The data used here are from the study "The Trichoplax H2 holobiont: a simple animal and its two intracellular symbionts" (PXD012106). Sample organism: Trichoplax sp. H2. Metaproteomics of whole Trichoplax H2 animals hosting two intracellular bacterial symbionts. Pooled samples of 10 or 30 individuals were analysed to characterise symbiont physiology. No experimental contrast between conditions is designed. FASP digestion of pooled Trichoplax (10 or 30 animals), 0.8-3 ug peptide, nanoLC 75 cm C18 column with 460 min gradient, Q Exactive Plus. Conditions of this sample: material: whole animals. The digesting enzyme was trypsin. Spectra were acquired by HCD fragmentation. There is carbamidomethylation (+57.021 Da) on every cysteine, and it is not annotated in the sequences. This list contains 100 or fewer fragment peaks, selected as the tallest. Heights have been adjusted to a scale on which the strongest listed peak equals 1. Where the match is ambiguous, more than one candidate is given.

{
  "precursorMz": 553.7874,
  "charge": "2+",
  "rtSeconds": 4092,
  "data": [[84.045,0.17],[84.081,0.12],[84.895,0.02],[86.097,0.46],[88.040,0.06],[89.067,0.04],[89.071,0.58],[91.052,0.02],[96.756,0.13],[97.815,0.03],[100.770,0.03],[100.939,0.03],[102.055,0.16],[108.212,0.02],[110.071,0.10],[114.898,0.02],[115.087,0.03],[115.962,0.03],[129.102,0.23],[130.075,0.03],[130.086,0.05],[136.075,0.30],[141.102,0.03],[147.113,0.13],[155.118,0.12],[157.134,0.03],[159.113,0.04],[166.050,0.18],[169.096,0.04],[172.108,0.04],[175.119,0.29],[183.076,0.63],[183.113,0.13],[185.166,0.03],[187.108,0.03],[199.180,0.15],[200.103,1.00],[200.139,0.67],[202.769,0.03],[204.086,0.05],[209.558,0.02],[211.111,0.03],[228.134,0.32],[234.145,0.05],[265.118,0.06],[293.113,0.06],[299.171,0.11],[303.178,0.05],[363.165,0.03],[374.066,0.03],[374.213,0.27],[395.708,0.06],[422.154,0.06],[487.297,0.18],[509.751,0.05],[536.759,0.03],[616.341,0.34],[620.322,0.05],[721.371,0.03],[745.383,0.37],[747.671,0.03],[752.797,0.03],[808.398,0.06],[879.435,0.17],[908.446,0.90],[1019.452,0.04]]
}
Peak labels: 84.045 (immonium E-H2O); 84.081 (immonium K-NH3); 86.097 (immonium L/I); 102.055 (immonium E); 129.102 (y1-H2O); 130.086 (y1-NH3); 147.113 (y1); 200.139 (a2); 211.111 (b2-NH3); 228.134 (b2); 234.145 (y2); 299.171 (b3); 395.708 (y8-H2O 2+); 620.322 (y6); 721.371 (y7); 808.398 (y8); 879.435 (y9)
Proposed peptides: {"NLASTGSLESK": "99%"}
Mods: none | Theoretical neutral mass: 1105.5615 Da | Mass error: -1.1 ppm | Share of listed intensity explained: 29% | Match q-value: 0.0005 | Protein: RRP15-like protein (TRIADDRAFT_51532, B3RJN8) | Residues: 105-115 | Stretches of unproven order: N1-L2, G6-E9
Probable second peptide in the scan: AQYEEIAQR/2 at m/z 554.28, with 175.119 (y1); 200.103 (b2); 303.178 (y2); 363.165 (b3); 374.213 (y3); 487.297 (y4); 616.341 (y5); 745.383 (y6); 908.446 (y7)